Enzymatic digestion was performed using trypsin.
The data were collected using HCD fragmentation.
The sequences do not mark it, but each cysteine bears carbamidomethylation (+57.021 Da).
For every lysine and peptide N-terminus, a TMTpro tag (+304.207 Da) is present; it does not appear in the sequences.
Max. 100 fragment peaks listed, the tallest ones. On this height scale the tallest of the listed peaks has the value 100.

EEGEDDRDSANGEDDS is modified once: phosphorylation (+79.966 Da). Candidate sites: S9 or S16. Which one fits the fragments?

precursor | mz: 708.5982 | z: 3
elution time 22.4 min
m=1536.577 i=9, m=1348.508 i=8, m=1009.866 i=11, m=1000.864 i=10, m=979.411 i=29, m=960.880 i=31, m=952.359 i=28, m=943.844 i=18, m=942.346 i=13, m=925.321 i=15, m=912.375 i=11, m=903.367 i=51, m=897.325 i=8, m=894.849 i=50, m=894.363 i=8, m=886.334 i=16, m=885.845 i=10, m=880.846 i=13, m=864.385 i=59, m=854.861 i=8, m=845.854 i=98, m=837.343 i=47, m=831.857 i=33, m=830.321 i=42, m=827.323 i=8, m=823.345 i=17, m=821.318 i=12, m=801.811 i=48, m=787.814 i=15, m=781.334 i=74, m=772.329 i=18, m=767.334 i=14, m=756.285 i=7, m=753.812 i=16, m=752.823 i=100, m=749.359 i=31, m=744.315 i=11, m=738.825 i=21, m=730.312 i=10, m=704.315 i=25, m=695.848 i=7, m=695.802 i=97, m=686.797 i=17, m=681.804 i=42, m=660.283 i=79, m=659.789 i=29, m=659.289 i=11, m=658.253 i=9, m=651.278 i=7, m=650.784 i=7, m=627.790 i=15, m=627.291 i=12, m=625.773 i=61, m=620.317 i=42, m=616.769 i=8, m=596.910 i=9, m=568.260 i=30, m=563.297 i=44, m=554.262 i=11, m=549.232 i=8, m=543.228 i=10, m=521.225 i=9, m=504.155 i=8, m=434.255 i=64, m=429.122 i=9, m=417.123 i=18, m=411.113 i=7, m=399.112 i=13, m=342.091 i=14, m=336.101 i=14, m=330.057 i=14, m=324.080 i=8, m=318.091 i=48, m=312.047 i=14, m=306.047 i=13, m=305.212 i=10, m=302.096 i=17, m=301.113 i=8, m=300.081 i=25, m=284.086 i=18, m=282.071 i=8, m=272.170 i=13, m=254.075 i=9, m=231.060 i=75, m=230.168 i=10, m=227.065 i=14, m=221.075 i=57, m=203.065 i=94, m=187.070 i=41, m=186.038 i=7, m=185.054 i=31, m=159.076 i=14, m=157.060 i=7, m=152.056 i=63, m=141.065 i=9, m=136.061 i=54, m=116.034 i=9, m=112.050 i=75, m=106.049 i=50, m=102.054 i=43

The modification is assigned to S9: EEGEDDRDS[Phospho]ANGEDDS. Looking at y1 at 106.049, y2 at 221.075 and b13²⁺ at 894.849, the match is with S9, not with S16.

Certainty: secure, 99%
Interpreted peaks: 752.82 -> b11-H3PO4²⁺ | 845.85 -> b13-H3PO4²⁺ | 695.80 -> b10-H3PO4²⁺ | 203.07 -> y2-H2O | 660.28 -> b9-H3PO4²⁺ | 231.06 -> int DD | 781.33 -> b12-H3PO4²⁺ | 434.26 -> b1 | 625.77 -> b8²⁺ | 864.39 -> b5 | 221.08 -> y2 | 903.37 -> b14-H3PO4²⁺ | 106.05 -> y1 | 894.85 -> b13²⁺ | 318.09 -> y3-H2O | 801.81 -> b11²⁺ | 563.30 -> b2 | 102.05 -> immonium E | 620.32 -> b3 | 830.32 -> b12²⁺ | 187.07 -> int EG | 960.88 -> b15-H3PO4²⁺ | 749.36 -> b4 | 568.26 -> b7²⁺ | 979.41 -> b6 | 952.36 -> b14²⁺ | 417.12 -> int GEDD | 284.09 -> int GED-H2O | 943.84 -> b14-NH3²⁺ | 302.10 -> int GED | 886.33 -> b13-NH3²⁺ | 336.10 -> y3 | 159.08 -> int EG-CO | 821.32 -> b12-H2O²⁺ | 1009.87 -> b15²⁺ | 1000.86 -> b15-H2O²⁺ | 885.85 -> b13-H2O²⁺ | 305.21 -> whole tag | 616.77 -> b8-H2O²⁺ | 301.11 -> int NGE | 504.16 -> y5-H2O